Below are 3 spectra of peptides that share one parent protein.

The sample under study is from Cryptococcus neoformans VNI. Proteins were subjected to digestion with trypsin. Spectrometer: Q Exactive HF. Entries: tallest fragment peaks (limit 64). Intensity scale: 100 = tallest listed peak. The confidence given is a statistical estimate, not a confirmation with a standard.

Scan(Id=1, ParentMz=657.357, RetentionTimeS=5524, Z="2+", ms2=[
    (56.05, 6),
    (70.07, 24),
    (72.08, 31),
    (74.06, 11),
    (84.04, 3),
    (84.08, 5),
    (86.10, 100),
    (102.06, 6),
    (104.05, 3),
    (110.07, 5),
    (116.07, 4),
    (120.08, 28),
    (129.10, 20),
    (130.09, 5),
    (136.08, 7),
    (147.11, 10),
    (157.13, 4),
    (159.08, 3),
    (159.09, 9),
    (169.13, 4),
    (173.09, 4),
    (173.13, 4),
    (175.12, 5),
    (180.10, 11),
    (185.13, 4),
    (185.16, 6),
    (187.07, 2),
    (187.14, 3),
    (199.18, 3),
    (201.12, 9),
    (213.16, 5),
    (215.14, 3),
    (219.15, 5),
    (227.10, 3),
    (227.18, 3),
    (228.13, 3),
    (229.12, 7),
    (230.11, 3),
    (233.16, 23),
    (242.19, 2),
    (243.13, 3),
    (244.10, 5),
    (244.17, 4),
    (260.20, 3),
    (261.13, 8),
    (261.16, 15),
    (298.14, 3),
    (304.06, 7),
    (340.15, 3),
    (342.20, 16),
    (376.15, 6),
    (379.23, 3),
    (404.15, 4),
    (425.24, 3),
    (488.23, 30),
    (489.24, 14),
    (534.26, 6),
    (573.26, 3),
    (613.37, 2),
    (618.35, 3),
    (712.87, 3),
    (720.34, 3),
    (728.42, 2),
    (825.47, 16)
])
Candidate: LDLM[+15.9949]PPLEEIK (confidence 0.98)
Ion assignments: {"70.07": "Imm-P", "84.04": "Imm-E-18", "84.08": "Imm-K-17", "86.10": "Imm-L/I", "102.06": "Imm-E", "104.05": "Imm-M", "129.10": "y1-18", "130.09": "y1-17", "147.11": "y1", "201.12": "a2", "229.12": "b2", "242.19": "y2-18", "260.20": "y2", "342.20": "b3", "376.15": "int(DLM[+15.9949])", "425.24": "b4-64", "489.24": "b4", "728.42": "y6", "825.47": "y7"}

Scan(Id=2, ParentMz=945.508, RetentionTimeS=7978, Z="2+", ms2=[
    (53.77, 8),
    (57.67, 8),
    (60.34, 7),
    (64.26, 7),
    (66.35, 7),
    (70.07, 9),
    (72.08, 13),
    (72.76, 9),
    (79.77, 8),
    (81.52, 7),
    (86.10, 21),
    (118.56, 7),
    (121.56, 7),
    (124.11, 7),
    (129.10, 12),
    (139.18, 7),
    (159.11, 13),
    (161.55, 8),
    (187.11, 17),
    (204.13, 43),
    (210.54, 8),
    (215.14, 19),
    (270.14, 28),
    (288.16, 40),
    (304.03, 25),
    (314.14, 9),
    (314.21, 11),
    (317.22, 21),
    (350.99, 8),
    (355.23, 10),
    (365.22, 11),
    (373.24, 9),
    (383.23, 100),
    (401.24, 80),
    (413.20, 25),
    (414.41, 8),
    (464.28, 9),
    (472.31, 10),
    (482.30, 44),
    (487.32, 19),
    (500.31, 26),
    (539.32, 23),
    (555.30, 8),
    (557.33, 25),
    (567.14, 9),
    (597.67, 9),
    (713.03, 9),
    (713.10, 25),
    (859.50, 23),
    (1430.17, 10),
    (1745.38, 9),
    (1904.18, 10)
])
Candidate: SVTLVGMDEVPFQGLLGK (confidence 0.99)
Ion assignments: {"70.07": "Imm-P", "72.08": "Imm-V", "86.10": "Imm-L/I", "129.10": "y1-18", "159.11": "a2", "187.11": "b2", "204.13": "y2", "215.14": "int(TL)", "270.14": "b3-18", "288.16": "b3", "314.21": "int(VTL)", "317.22": "y3", "373.24": "a4", "383.23": "b4-18", "401.24": "b4", "472.31": "a5", "482.30": "b5-18", "487.32": "y5", "500.31": "b5", "539.32": "b6-18", "557.33": "b6", "859.50": "y8"}

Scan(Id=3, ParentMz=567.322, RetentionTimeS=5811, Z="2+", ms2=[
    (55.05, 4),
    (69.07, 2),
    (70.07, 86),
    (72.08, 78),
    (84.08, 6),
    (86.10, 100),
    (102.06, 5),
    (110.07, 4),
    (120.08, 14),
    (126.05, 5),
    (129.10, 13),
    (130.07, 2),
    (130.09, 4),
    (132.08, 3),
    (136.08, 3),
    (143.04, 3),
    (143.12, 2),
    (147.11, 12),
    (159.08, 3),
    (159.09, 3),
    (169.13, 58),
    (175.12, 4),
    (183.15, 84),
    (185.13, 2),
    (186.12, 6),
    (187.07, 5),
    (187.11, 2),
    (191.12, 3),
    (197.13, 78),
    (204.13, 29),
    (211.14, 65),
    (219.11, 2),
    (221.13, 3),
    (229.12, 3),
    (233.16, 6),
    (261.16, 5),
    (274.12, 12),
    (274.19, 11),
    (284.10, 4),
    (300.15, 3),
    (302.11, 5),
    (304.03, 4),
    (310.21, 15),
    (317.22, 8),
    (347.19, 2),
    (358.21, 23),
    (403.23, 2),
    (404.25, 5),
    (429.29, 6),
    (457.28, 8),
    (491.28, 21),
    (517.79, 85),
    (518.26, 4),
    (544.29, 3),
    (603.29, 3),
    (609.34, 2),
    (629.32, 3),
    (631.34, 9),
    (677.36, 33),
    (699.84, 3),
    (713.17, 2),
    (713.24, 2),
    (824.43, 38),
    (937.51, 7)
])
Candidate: VPIFWSSIGK (confidence 0.99)
Ion assignments: {"70.07": "Imm-P", "72.08": "Imm-V", "84.08": "Imm-K-17", "86.10": "Imm-L/I", "120.08": "Imm-F", "129.10": "y1-18", "130.09": "y1-17", "147.11": "y1", "159.09": "Imm-W", "169.13": "a2", "183.15": "int(PI-28)", "186.12": "y2-18", "187.11": "y2-17", "197.13": "b2", "204.13": "y2", "211.14": "int(PI)", "233.16": "int(IF-28)", "261.16": "int(IF)", "274.12": "int(WS)", "310.21": "b3", "317.22": "y3", "358.21": "int(PIF)", "404.25": "y4", "429.29": "a4", "457.28": "b4", "491.28": "y5", "517.79": "y9^2+", "544.29": "int(PIFW)", "677.36": "y6", "824.43": "y7", "937.51": "y8"}

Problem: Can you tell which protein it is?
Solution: Flavoprotein (CNAG_01846, J9VXB8).

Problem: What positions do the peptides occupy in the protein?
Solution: SVTLVGMDEVPFQGLLGK (333-350), VPIFWSSIGK (490-499), LDLMPPLEEIK (555-565).

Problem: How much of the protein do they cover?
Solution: They account for 39 of the protein's 581 residues (7%).